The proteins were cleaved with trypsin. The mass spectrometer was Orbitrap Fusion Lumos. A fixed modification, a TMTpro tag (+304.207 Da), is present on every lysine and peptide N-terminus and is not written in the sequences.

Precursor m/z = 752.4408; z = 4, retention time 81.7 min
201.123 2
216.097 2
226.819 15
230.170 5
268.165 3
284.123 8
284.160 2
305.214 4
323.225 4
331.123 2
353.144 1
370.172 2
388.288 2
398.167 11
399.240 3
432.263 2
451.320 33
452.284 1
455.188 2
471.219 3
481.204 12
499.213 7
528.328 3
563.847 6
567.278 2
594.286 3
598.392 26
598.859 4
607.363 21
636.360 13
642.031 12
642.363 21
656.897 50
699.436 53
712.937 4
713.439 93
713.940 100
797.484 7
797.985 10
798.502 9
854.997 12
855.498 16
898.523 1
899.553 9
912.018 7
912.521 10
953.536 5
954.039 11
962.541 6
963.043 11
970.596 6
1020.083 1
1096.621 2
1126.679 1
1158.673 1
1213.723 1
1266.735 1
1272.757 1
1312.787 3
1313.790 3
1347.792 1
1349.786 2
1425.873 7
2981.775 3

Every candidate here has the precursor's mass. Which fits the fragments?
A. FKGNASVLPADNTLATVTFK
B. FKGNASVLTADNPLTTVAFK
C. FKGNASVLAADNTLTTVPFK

(A)

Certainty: 99%
What each peak is:
int(TV): 201.123
int(NT): 216.097
int(PAD): 284.123
cleaved tag: 305.214
int(DNT): 331.123
int(PADN): 398.167
y1: 451.320
b1: 452.284
int(PADNT): 499.213
b4^2: 528.328
b5^2: 563.847
y2: 598.392
b6^2: 607.363
b7^2: 656.897
y3: 699.436
b8^2: 713.439
b8^2+i: 713.940
b10^2: 797.484
b10^2+i: 797.985
y4: 798.502
b11^2: 854.997
b11^2+i: 855.498
y5: 899.553
b12^2: 912.018
b12^2+i: 912.521
b13-H2O^2: 953.536
b13^2: 962.541
b13^2+i: 963.043
y6: 970.596
b16-NH3^2: 1096.621
b5: 1126.679
b6: 1213.723
b7: 1312.787
b7+i: 1313.790
b8: 1425.873